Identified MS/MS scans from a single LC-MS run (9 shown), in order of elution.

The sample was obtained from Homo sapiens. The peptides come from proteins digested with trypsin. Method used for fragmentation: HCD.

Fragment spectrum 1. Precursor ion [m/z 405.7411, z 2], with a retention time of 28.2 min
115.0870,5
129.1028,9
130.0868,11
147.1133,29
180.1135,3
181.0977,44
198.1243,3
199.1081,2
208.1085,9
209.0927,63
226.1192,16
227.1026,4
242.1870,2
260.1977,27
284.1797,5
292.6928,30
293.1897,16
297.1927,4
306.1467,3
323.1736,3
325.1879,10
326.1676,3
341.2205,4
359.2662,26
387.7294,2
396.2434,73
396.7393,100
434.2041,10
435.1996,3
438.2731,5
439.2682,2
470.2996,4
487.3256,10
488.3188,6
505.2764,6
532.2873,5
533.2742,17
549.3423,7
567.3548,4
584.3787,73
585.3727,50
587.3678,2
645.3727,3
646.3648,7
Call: Q[Deamidated]PPQVLK (very likely) or QPPQVLK selected as M+1 (long shot)
Assigned peaks under the best match:
y1: 147.11
y2: 260.20
y3: 359.27
y4: 487.33
y5: 584.38
y5(2+): 292.69
y6(2+): 341.22
b2: 227.10
y1-18: 129.10
y1-17: 130.09
y2-18: 242.19
y4-17: 470.30
y5-17: 567.35
y5-17(2+): 284.18
b2-18: 209.09
b3-18: 306.15
b4-18: 434.20
b5-18: 533.27
a2: 199.11
prec-18(2+): 396.74
internal PQ-28: 198.12
internal PQ: 226.12
internal PPQ: 323.17
internal PQV: 325.19
internal PQVL: 438.27

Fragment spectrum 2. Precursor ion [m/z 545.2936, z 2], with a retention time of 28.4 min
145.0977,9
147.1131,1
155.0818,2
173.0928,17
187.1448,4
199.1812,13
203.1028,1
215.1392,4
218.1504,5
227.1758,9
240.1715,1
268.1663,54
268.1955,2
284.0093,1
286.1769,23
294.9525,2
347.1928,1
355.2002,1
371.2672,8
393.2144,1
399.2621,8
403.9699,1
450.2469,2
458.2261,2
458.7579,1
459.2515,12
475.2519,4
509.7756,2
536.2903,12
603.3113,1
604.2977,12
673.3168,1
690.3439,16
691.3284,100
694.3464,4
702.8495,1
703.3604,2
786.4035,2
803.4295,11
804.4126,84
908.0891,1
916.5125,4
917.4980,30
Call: ATIISEQQ[Deamidated]AK (near certain)
Assigned peaks:
y1: 147.11
y2: 218.15
y3: 347.19
y4: 475.25
y5: 604.30
y6: 691.33
y7: 804.41
y8: 917.50
y8(2+): 459.25
y9(2+): 509.78
b2: 173.09
b3: 286.18
b4: 399.26
y4-17: 458.23
y6-18: 673.32
y7-18: 786.40
y8-18(2+): 450.25
b2-18: 155.08
b3-18: 268.17
a2: 145.10
a4: 371.27
prec-18(2+): 536.29
internal TI-28: 187.14
internal II-28: 199.18
internal TI: 215.14
internal II: 227.18

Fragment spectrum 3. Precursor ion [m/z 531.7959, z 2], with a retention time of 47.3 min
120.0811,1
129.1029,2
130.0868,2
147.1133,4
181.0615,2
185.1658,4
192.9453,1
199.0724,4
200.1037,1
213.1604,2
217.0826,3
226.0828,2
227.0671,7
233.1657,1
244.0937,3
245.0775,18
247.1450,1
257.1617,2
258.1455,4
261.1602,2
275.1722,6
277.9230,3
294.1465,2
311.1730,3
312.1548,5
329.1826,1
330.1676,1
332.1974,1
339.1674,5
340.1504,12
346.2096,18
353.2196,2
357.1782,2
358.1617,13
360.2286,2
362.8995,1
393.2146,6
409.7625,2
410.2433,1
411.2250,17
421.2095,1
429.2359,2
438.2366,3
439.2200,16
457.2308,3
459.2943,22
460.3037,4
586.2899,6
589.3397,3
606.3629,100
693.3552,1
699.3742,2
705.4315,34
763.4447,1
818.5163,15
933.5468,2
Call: EN[Deamidated]LVFLAQK (near certain)
Assigned peaks:
y1: 147.11
y2: 275.17
y3: 346.21
y4: 459.29
y5: 606.36
y6: 705.43
y6(2+): 353.22
y7: 818.52
y7(2+): 409.76
y8: 933.55
b2: 245.08
b3: 358.16
b4: 457.23
y1-18: 129.10
y1-17: 130.09
y2-18: 257.16
y2-17: 258.15
y3-17: 329.18
y5-17: 589.34
b2-18: 227.07
b3-18: 340.15
b4-18: 439.22
b5-18: 586.29
b6-18: 699.37
a2: 217.08
a3: 330.17
a4: 429.24
internal LV-28: 185.17
internal AQ: 200.10
internal LV: 213.16
internal FL-28: 233.17
internal VF: 247.15
internal FL: 261.16
internal FLA: 332.20
internal LVF: 360.23
imm(F): 120.08

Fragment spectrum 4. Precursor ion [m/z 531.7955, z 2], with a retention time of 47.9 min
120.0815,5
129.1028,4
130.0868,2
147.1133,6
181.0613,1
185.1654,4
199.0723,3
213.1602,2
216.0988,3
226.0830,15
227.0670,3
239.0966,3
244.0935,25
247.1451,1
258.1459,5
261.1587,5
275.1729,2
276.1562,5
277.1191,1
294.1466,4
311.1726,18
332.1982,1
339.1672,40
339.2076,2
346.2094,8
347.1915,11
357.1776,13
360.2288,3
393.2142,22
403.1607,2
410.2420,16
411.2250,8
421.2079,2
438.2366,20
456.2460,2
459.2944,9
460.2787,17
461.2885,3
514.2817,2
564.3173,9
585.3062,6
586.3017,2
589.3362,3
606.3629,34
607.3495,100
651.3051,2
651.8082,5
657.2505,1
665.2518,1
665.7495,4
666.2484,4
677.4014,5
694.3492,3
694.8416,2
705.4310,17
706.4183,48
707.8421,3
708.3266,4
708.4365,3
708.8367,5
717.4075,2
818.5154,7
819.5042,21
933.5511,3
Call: ENLVFLAQ[Deamidated]K (near certain)
Assigned peaks:
y1: 147.11
y2: 276.16
y3: 347.19
y4: 460.28
y5: 607.35
y6: 706.42
y7: 819.50
y8: 933.55
b2: 244.09
b3: 357.18
b4: 456.25
y1-18: 129.10
y1-17: 130.09
y2-18: 258.15
b2-18: 226.08
b2-17: 227.07
b3-18: 339.17
b4-18: 438.24
b5-18: 585.31
a2: 216.10
internal LV-28: 185.17
internal LV: 213.16
internal VF: 247.15
internal FL: 261.16
internal FLA: 332.20
internal LVF: 360.23
imm(F): 120.08

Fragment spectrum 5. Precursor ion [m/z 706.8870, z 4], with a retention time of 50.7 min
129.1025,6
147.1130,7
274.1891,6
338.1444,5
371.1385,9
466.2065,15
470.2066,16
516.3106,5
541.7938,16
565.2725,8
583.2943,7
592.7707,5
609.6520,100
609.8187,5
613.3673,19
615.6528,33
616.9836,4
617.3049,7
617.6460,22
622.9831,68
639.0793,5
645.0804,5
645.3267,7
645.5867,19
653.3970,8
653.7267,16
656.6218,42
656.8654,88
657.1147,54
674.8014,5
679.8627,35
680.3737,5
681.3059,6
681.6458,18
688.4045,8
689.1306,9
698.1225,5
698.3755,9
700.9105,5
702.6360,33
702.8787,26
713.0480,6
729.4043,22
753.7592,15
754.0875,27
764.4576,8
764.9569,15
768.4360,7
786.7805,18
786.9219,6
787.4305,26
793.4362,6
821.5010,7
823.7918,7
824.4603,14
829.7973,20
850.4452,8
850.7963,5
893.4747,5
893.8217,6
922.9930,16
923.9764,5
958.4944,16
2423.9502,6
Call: AEHQVGEDGFLLKIKLGHYATQLQK selected as M+1 (very likely)
Assigned peaks:
y1: 147.11
y4: 516.31
y6: 688.40
y13(2+): 764.46
y17(3+): 653.40
y20(3+): 753.76
y21(3+): 786.78
y23(4+): 656.62
b3: 338.14
b4: 466.21
b5: 565.27
b23(3+): 850.45
y1-18: 129.10
b15-18(2+): 824.46
y17(3+) 13C: 653.73
y20(3+) 13C: 754.09
y13(2+) 13C: 764.96

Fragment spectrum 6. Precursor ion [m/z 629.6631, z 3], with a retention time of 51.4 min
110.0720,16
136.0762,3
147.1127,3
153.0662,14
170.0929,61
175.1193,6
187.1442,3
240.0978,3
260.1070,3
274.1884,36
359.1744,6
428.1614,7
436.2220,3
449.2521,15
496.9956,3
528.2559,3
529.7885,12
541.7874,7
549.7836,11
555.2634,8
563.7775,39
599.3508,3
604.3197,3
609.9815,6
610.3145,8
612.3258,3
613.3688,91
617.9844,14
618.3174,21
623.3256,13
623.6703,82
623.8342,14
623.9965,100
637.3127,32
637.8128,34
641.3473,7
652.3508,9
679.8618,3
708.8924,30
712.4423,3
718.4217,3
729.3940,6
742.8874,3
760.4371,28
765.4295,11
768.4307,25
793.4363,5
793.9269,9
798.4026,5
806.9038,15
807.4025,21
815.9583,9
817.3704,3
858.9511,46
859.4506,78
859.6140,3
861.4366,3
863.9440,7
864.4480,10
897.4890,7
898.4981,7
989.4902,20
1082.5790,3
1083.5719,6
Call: [Acetyl]-QMQVLYGQHFPIEVR (very likely)
Assigned peaks:
y1: 175.12
y2: 274.19
y5: 613.37
y6: 760.44
y7: 897.49
y7(2+): 449.25
y9: 1082.58
y9(2+): 541.79
y10(2+): 623.33
y11(2+): 679.86
y12(2+): 729.39
y13(2+): 793.44
y14(2+): 858.95
b10(2+): 637.81
b13(2+): 807.40
b9-18(2+): 555.26
internal MQV: 359.17
imm(H): 110.07
imm(Y): 136.08
y14(2+) 13C: 859.45
y7 13C: 898.50

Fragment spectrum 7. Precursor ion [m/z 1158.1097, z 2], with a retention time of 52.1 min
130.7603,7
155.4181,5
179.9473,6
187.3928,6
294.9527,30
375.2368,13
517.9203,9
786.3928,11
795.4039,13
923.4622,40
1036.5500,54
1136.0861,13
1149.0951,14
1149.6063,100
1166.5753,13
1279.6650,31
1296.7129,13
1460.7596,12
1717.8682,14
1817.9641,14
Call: KLQQTQEYFIIQYQESLR (very likely)
Assigned peaks:
y3: 375.24
y6: 795.40
y7: 923.46
y8: 1036.55
y9: 1149.61
y10: 1296.71
b9: 1166.58
b10: 1279.67
y12-17(2+): 786.39
prec-18(2+): 1149.10

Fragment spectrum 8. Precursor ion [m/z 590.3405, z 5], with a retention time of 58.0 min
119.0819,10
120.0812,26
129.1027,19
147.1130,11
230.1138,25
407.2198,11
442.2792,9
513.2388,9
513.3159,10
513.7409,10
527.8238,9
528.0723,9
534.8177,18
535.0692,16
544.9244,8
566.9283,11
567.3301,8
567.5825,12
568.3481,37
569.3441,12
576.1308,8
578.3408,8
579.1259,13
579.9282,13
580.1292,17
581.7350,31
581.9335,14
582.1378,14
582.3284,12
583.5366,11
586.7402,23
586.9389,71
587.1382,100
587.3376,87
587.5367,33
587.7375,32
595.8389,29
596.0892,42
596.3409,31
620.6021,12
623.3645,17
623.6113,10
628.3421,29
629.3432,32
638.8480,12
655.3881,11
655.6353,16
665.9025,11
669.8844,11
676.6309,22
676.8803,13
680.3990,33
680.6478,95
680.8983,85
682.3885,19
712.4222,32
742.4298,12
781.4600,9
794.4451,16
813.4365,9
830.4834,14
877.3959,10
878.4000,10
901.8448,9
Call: TQTKFAATVRLLVGGKLNVHMNPPQVK (very likely)
Assigned peaks:
y1: 147.11
y5: 568.35
y6: 682.39
y7: 813.44
y7(2+): 407.22
y11(2+): 638.85
y22(3+): 781.46
y23(3+): 830.48
b2: 230.11
b12(2+): 665.90
b20(3+): 712.42
y1-18: 129.10
prec-18(5+): 586.74
prec-17(5+): 586.94
imm(F): 120.08
prec-17(5+) 13C: 587.14
prec-17(5+) 13C2: 587.34
prec-17(5+) 13C3: 587.54

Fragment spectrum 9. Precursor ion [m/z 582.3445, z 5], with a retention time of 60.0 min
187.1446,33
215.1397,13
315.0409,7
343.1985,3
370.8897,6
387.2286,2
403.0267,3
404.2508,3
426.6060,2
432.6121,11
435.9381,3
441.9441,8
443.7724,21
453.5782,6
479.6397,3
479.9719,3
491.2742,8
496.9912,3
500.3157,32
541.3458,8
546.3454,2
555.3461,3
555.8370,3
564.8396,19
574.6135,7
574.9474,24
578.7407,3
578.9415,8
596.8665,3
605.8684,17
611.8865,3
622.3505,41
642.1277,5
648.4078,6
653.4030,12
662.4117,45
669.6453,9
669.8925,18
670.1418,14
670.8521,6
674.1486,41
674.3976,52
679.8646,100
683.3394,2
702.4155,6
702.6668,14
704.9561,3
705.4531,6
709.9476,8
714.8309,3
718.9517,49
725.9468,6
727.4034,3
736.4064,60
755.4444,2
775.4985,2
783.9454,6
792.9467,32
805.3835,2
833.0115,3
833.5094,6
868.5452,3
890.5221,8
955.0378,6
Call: TLQLLRKQQTIILDDELIQWKRR (near certain)
Assigned peaks:
y5(2+): 387.23
y6(2+): 443.77
y7(2+): 500.32
y8(2+): 564.84
y9(2+): 622.35
y10(2+): 679.86
y10(3+): 453.58
y11(2+): 736.41
y11(3+): 491.27
y12(2+): 792.95
b2: 215.14
b3: 343.20
b9(2+): 555.35
b10(2+): 605.87
b10(3+): 404.25
b11(2+): 662.41
b11(3+): 441.94
b12(2+): 718.95
b12(3+): 479.64
b13(2+): 775.50
b14(2+): 833.01
b15(2+): 890.52
b16(2+): 955.04
y8-18(2+): 555.84
y10-18(2+): 670.85
y11-18(2+): 727.40
y12-18(2+): 783.95
b9-18(2+): 546.35
b10-18(2+): 596.87
b11-18(2+): 653.40
b12-18(2+): 709.95
a2: 187.14
prec-18(5+): 578.74
prec-17(5+): 578.94
b12(3+) 13C: 479.97
b14(2+) 13C: 833.51